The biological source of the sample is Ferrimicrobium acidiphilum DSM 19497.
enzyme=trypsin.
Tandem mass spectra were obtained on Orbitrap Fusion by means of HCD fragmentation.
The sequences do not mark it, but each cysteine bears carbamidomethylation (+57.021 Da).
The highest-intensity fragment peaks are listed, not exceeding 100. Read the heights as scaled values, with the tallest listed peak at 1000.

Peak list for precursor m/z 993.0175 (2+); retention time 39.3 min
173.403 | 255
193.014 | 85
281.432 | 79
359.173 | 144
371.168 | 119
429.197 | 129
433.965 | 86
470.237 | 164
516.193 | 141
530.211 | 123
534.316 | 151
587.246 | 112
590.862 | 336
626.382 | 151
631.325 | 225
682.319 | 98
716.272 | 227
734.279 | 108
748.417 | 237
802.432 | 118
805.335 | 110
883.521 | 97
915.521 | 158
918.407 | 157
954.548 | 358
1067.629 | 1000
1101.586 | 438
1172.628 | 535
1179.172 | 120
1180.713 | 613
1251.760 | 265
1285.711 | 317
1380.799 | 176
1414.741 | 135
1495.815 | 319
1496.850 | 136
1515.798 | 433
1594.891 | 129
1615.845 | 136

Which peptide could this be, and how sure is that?
VMQSGKPLLIIAEDVDGEA, probability 0.99

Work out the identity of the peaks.
734.279 y7, 805.335 y8, 918.407 y9, 359.173 b3, 631.325 b6, 954.548 b9, 1067.629 b10, 534.316 b10(2+), 1180.713 b11, 590.862 b11(2+), 1251.760 b12, 626.382 b12(2+), 1380.799 b13, 1495.815 b14, 748.417 b14(2+), 1594.891 b15, 716.272 y7-H2O, 429.197 internal IAED

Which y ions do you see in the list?
y7, y8 and y9.

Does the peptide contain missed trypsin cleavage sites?
Missed sites: 0.

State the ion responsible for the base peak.
The signal at m/z 1067.629 corresponds to b10, namely the first 10 residues (VMQSGKPLLI), charge 1+.